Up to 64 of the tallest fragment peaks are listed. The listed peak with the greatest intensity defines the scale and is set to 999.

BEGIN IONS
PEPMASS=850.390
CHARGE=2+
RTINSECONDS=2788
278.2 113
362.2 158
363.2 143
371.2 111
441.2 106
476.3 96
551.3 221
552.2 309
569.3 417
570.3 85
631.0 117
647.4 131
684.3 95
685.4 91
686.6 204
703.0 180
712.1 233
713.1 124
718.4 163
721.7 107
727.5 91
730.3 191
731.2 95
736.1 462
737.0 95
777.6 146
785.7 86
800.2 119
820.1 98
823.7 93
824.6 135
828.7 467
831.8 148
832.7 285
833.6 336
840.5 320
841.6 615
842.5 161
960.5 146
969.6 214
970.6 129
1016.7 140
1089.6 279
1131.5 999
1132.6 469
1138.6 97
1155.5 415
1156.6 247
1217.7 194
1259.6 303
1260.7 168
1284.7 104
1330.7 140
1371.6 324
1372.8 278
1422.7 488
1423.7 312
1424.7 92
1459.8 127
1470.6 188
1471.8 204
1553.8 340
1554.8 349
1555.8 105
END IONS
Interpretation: TQVSEWERDQYMK, 99%
Chemical formula: C73H110N20O25S
Explained intensity: 61%
Cleavages seen: 12 of 12
Ions assigned: 278.2 -> y_2 +MK; 441.2 -> y_3 +Y; 569.3 -> y_4 +Q; 684.3 -> y_5 +D; 840.5 -> y_6 +R; 969.6 -> y_7 +E; 1155.5 -> y_8 +W; 1284.7 -> y_9 +E; 1371.6 -> y_10 +S; 686.6 -> y_10^2; 1470.6 -> y_11 +V; 736.1 -> y_11^2; 800.2 -> y_12^2 +Q; 1131.5 -> b_9; 1259.6 -> b_10 +Q; 1422.7 -> b_11 +Y; 712.1 -> b_11^2; 1553.8 -> b_12 +M; 777.6 -> b_12^2; 551.3 -> y_4-18; 1138.6 -> y_8-17; 841.6 -> parent-18^2; 570.3 -> y_4 isotope; 970.6 -> y_7 isotope; 1132.6 -> b_9 isotope; 1156.6 -> y_8 isotope; 1260.7 -> b_10 isotope; 1372.8 -> y_10 isotope; 1423.7 -> b_11 isotope; 1554.8 -> b_12 isotope

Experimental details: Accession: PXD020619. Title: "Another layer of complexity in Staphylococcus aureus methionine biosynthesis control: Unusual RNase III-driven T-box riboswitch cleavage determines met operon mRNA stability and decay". Species of origin: Staphylococcus aureus subsp. aureus str. Newman. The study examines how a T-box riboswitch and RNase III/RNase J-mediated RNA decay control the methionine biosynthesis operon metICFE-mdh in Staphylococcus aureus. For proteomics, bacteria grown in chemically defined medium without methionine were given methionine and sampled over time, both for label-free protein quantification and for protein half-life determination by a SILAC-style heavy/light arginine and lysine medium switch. Experimental condition: strain: Newman; material: cells; medium: chemically defined medium without methionine; treatment: methionine addition after methionine deprivation; dose: 10 mM methionine; time: 60 min after methionine addition; method: Orbitrap Elite, label-free. The protein sample was treated with trypsin for digestion. Dissociation method: CID. Low-resolution MS/MS; allow 0.5 m/z on fragment masses.